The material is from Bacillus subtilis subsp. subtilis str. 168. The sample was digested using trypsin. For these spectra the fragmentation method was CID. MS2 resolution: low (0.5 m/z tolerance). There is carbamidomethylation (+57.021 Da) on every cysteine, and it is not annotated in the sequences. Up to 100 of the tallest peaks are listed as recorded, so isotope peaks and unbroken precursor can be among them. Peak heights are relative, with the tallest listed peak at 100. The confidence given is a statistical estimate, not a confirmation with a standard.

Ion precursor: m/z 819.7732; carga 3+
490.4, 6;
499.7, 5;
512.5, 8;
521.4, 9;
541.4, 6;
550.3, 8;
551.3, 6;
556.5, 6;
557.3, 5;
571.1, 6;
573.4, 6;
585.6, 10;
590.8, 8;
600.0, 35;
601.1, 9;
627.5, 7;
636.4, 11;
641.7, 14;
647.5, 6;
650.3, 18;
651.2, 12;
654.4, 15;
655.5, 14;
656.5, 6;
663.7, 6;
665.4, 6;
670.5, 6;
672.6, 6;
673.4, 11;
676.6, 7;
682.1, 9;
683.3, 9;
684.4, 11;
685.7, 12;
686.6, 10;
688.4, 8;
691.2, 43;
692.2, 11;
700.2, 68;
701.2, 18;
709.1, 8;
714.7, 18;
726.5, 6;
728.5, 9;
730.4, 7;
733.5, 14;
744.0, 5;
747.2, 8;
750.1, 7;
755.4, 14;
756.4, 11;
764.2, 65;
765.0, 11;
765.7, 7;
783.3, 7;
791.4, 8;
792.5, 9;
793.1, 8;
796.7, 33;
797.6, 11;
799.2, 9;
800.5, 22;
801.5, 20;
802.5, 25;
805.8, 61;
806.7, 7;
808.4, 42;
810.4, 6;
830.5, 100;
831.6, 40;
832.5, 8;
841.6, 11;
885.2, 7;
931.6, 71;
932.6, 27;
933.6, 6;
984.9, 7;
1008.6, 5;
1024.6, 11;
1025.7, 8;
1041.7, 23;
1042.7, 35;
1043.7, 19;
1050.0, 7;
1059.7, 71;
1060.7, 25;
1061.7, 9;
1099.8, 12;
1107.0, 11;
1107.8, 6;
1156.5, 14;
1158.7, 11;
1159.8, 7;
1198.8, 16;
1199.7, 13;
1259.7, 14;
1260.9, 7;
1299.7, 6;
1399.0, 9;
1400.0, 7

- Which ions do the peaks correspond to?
  y4 490.4
y6 676.6
y7 733.5
y8 830.5
y9 931.6
y10 1059.7
y11 1158.7
y12 1259.7
b6 627.5
b7 726.5
b8 841.6
b10 1099.8
b11 1198.8
b11 2+ 600.0
b12 1299.7
b12 2+ 650.3
b13 1399.0
b13 2+ 700.2
b14 2+ 764.2
b19 2+ 984.9
b20 2+ 1050.0
b21 2+ 1107.0
b22 2+ 1156.5
b12-H2O 2+ 641.7
b13-H2O 2+ 691.2
b15-H2O 2+ 805.8
y8 isotope 831.6
y9 isotope 932.6
y10 isotope 1060.7
y11 isotope 1159.8
b11 isotope 1199.7
y12 isotope 1260.9
b13 isotope 1400.0

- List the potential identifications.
  SLLGKKVDEEVTVQTPGGEMLVK
Probability: 99%

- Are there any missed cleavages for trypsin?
  Missed after K5 and K6; count 2.